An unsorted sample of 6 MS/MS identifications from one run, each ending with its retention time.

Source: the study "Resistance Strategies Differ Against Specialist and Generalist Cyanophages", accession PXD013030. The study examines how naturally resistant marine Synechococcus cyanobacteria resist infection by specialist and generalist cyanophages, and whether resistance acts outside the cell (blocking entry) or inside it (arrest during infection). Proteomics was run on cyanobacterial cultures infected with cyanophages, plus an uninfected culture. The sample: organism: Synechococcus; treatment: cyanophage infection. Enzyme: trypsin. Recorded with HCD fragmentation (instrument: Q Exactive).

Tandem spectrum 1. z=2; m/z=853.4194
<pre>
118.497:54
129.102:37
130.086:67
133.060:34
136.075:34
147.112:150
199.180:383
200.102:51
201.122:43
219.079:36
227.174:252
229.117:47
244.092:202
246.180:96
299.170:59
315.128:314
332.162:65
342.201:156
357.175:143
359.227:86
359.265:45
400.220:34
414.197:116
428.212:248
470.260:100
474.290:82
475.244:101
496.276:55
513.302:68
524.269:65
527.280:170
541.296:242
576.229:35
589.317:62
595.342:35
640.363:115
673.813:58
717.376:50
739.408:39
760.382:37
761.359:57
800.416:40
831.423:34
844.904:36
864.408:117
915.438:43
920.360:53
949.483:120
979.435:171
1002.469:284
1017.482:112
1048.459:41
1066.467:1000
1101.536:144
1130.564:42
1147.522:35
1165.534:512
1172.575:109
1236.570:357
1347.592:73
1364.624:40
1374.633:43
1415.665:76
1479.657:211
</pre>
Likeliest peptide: ILDQSVADM(+15.99)QS(+27.99)DLVK, very likely
Annotation: {"129.102": "y_1-H2O", "130.086": "y_1-NH3", "147.112": "y_1", "199.180": "a_2", "227.174": "b_2", "246.180": "y_2", "342.201": "b_3", "357.175": "internal-LDQ", "359.265": "y_3", "470.260": "b_4", "474.290": "y_4", "589.317": "y_5", "673.813": "y_12-H2O^2+", "717.376": "y_6", "800.416": "y_7-CH4SO", "844.904": "prec-NH3^2+", "864.408": "y_7", "915.438": "y_8-CH4SO", "979.435": "y_8", "1172.575": "y_11-CH4SO", "1236.570": "y_11", "1364.624": "y_12", "1415.665": "y_13-CH4SO", "1479.657": "y_13"}
Retention time: 135.1 min

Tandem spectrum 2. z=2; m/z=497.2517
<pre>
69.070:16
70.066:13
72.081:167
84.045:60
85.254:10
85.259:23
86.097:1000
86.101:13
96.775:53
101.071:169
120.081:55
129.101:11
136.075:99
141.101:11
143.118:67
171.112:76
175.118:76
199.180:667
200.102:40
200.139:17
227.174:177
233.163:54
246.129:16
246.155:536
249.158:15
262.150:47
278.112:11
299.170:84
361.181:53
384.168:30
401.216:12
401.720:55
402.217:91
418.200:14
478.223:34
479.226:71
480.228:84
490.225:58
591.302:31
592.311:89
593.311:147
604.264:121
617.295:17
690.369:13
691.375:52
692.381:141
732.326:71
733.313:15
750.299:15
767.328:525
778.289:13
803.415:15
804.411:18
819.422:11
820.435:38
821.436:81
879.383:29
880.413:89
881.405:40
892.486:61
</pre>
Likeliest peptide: IIYNEN(+0.98)AR, near certain
Annotation: {"84.045": "imm. E-H2O", "86.097": "imm. L/I", "136.075": "imm. Y", "175.118": "y_1", "199.180": "a_2", "227.174": "b_2", "246.155": "y_2", "278.112": "internal-YN", "361.181": "y_3", "384.168": "y_6^2+", "490.225": "y_4", "604.264": "y_5", "750.299": "y_6-NH3", "767.328": "y_6", "880.413": "y_7"}
Retention time: 77.2 min

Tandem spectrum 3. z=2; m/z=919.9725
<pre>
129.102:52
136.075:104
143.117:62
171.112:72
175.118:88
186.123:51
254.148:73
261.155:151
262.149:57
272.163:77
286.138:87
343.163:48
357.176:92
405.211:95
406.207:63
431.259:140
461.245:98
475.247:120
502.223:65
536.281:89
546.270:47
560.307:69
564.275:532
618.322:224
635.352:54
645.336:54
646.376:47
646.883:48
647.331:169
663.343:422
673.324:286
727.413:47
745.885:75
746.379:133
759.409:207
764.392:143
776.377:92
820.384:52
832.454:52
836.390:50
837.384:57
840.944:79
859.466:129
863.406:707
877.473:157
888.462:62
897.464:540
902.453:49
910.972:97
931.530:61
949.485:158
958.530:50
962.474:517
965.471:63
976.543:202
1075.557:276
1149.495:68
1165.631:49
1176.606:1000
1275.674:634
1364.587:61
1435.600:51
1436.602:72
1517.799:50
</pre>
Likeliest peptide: ASYK(+114.03)VTLVSESEGLNK, very likely
Annotation: {"129.102": "y_1-H2O", "136.075": "imm. Y", "143.117": "internal-GL-CO", "171.112": "internal-GL", "261.155": "y_2", "431.259": "y_4", "560.307": "y_5", "564.275": "b_4", "645.336": "b_5-H2O", "647.331": "y_6", "663.343": "b_5", "746.379": "b_6-H2O", "759.409": "y_13^2+", "764.392": "b_6", "776.377": "y_7", "840.944": "y_14^2+", "859.466": "b_7-H2O", "863.406": "y_8", "877.473": "b_7", "910.972": "prec-H2O^2+", "958.530": "b_8-H2O", "962.474": "y_9", "976.543": "b_8", "1075.557": "y_10", "1176.606": "y_11", "1275.674": "y_12", "1517.799": "y_13"}
Retention time: 135.3 min

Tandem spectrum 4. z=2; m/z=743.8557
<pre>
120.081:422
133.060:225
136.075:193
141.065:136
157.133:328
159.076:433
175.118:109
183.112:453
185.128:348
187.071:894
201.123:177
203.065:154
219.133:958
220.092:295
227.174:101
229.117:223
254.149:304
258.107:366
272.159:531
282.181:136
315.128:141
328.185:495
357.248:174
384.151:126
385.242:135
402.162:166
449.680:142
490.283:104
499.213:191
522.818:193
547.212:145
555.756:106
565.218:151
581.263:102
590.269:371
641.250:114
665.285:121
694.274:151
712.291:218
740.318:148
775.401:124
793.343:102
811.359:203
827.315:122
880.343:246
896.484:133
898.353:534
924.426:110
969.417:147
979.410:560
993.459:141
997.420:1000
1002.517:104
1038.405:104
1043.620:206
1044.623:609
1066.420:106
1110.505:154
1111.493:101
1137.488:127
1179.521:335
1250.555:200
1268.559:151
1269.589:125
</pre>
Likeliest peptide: GEAGSYFDAVISAIS, near certain
Annotation: {"120.081": "imm. F", "136.075": "imm. Y", "157.133": "internal-AI-CO", "159.076": "a_2", "185.128": "internal-AI", "187.071": "b_2", "201.123": "y_2-H2O", "219.133": "y_2", "258.107": "b_3", "272.159": "y_3-H2O", "315.128": "b_4", "384.151": "b_5-H2O", "385.242": "internal-ISAI", "402.162": "b_5", "490.283": "y_5", "547.212": "b_6-H2O", "565.218": "b_6", "694.274": "b_7-H2O", "712.291": "b_7", "827.315": "b_8", "880.343": "b_9-H2O", "898.353": "b_9", "979.410": "b_10-H2O", "997.420": "b_10", "1110.505": "b_11", "1179.521": "b_12-H2O", "1250.555": "b_13-H2O"}
Retention time: 230.1 min

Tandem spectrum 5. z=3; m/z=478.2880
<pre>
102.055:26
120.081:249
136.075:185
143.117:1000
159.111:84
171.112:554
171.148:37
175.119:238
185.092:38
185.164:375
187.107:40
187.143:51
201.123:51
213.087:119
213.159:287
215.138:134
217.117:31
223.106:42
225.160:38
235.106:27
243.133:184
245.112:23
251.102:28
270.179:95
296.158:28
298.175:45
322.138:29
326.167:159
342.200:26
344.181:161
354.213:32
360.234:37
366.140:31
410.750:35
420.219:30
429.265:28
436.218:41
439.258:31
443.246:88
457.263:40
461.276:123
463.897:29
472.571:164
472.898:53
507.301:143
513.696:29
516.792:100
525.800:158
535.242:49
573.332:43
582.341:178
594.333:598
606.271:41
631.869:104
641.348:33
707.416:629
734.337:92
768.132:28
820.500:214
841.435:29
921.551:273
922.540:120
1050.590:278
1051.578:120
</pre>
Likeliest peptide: AVVLETLLSFK(+57.02)R, very likely
Annotation: {"102.055": "imm. E", "120.081": "imm. F", "143.117": "a_2", "171.112": "b_2", "175.119": "y_1", "185.164": "internal-VL-CO", "187.143": "internal-TL-CO", "201.123": "internal-LS", "213.159": "internal-VL", "215.138": "internal-TL", "235.106": "internal-SF", "243.133": "internal-LE", "270.179": "b_3", "326.167": "internal-LET-H2O", "342.200": "internal-VLE", "344.181": "internal-LET", "354.213": "y_5^2+", "360.234": "y_2", "410.750": "y_6^2+", "420.219": "internal-SFK(+57.02)", "443.246": "internal-VLET", "457.263": "internal-LETL", "461.276": "y_7^2+", "507.301": "y_3", "516.792": "y_8-H2O^2+", "525.800": "y_8^2+", "573.332": "y_9-H2O^2+", "582.341": "y_9^2+", "594.333": "y_4", "631.869": "y_10^2+", "707.416": "y_5", "820.500": "y_6", "921.551": "y_7", "1050.590": "y_8"}
Retention time: 200.5 min

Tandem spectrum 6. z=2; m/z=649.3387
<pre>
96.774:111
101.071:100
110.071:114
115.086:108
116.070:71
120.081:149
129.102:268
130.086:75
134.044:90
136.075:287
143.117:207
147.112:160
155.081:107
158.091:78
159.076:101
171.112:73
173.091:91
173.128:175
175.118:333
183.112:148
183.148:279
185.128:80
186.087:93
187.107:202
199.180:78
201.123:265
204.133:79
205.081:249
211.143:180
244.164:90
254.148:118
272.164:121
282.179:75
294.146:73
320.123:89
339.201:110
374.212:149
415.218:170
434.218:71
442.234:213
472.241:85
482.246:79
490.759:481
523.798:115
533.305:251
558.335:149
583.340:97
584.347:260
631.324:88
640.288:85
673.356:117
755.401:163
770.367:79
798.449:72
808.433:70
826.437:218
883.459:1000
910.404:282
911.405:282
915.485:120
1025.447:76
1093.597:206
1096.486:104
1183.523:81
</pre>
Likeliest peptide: LIRDEQAGPLAD, near certain
Annotation: {"101.071": "imm. Q", "134.044": "y_1", "199.180": "a_2", "205.081": "y_2", "282.179": "internal-PLA", "339.201": "internal-AGPL", "415.218": "y_4", "442.234": "b_8^2+", "472.241": "y_5", "482.246": "b_9-NH3^2+", "490.759": "b_9^2+", "755.401": "b_6", "798.449": "a_7", "808.433": "b_7-H2O", "826.437": "b_7", "883.459": "b_8", "1093.597": "b_10"}
Retention time: 107.3 min